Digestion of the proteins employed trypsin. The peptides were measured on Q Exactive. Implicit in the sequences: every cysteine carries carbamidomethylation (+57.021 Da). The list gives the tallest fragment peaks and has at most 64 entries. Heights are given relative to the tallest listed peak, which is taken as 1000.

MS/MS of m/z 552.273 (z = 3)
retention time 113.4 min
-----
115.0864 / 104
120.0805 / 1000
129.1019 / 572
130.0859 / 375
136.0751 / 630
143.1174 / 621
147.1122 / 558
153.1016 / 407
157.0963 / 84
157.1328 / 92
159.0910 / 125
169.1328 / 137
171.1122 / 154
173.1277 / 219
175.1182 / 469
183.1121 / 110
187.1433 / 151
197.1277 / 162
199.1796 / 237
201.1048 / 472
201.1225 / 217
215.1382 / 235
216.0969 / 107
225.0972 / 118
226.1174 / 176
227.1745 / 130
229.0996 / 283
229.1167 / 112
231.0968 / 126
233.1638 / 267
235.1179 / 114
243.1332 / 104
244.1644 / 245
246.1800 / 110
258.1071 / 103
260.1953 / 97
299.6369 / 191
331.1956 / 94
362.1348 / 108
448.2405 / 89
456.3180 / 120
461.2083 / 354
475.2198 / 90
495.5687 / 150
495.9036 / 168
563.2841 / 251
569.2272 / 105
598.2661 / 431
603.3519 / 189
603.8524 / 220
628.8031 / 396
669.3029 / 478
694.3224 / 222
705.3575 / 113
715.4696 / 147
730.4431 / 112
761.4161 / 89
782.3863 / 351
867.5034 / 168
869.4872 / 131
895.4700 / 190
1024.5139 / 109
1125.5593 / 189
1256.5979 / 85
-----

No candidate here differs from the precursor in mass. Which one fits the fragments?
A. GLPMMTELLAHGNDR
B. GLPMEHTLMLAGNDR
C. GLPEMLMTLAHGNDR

A, i.e. GLPMMTELLAHGNDR.

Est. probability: 99%
Assignments:
143.1174 → a2
153.1016 → b2-H2O
171.1122 → b2
175.1182 → y1
299.6369 → y5++
362.1348 → int MTE
448.2405 → y8++
461.2083 → y4
475.2198 → int MTEL
495.5687 → y13+++
495.9036 → y13+++ isotope
563.2841 → y10++
598.2661 → y5
628.8031 → y11++
669.3029 → y6
694.3224 → y12++
782.3863 → y7
895.4700 → y8
1024.5139 → y9
1125.5593 → y10
1256.5979 → y11